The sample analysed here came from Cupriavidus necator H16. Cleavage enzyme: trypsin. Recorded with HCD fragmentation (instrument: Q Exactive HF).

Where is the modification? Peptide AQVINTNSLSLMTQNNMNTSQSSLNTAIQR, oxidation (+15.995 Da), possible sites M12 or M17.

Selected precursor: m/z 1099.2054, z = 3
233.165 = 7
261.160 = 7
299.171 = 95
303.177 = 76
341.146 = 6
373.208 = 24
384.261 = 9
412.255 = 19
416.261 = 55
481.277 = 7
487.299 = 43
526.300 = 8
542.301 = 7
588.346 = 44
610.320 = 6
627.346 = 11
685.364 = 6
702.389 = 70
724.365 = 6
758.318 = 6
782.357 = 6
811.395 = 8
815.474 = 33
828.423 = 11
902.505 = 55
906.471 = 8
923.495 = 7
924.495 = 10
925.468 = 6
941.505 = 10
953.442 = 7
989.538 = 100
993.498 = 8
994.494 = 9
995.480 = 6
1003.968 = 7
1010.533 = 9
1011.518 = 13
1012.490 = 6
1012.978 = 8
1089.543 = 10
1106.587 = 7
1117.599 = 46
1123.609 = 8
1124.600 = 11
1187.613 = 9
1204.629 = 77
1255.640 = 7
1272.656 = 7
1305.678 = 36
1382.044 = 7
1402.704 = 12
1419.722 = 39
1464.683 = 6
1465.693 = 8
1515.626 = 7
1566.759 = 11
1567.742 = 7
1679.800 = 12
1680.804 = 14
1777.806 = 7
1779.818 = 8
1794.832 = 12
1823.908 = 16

The location is M17: AQVINTNSLSLMTQNNM[Oxidation]NTSQSSLNTAIQR. A fit to y14 at 1566.759, y15 at 1680.804 and y16 at 1794.832 is obtained with M17 and not with M12.

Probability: 99%
Peak assignments: b3 299.171; y2 303.177; a4 384.261; b4 412.255; y3 416.261; y4 487.299; b5 526.300; y5 588.346; b6-NH3 610.320; b6 627.346; y6-NH3 685.364; y6 702.389; b7-NH3 724.365; b8-NH3 811.395; y7 815.474; b8 828.423; y8 902.505; b9-H2O 923.495; b9 941.505; y17-NH3++ 953.442; y9 989.538; y18-NH3++ 1003.968; b10-H2O 1010.533; b10-NH3 1011.518; y10 1117.599; b11-H2O 1123.609; b11-NH3 1124.600; y11-NH3 1187.613; y11 1204.629; b12-NH3 1255.640; b12 1272.656; y12 1305.678; y13-NH3 1402.704; y13 1419.722; y14 1566.759; y15 1680.804; y16-NH3 1777.806; y16 1794.832